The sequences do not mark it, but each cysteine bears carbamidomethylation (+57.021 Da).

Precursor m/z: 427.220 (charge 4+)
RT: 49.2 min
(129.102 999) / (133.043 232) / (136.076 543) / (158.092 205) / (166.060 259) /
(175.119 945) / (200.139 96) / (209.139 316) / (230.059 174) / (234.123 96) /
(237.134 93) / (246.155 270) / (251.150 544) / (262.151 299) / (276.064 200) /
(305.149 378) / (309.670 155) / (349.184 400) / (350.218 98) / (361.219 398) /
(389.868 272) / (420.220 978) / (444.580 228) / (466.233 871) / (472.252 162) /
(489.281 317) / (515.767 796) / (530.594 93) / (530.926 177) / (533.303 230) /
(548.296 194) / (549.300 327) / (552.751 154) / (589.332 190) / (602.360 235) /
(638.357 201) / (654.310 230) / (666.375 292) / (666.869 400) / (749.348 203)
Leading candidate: VCDGPHRGPQLQVSR
Reliability: 99%
Not ruled out: none in contention
Calculated monoisotopic mass: 1704.8478 Da
Explained intensity: 28%
Bond coverage: 7 of 14
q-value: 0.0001
Order taken from the database: V1-D3, G4-P5, H6-Q10
Interpreted peaks: 175.119: y1+, 361.219: y3+, 489.281: y4+, 262.151: y2+, 666.375: y12++, 602.360: y5+, 133.043: imm C(cam), 444.580: y12+++, 158.092: y1-NH3+, 589.332: y10++, 472.252: y4-NH3+, 552.751: b10++

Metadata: Sample conditions: organism: cyanobacterial consortium (Candidatus Phormidium alkaliphilum with heterotrophic bacteria); material: cell pellet; treatment: 13C-bicarbonate (2% 13C); setting: stirred photobioreactor, 16:8 h light:dark. The sample was digested using trypsin. How were the spectra acquired? On Q Exactive, using HCD.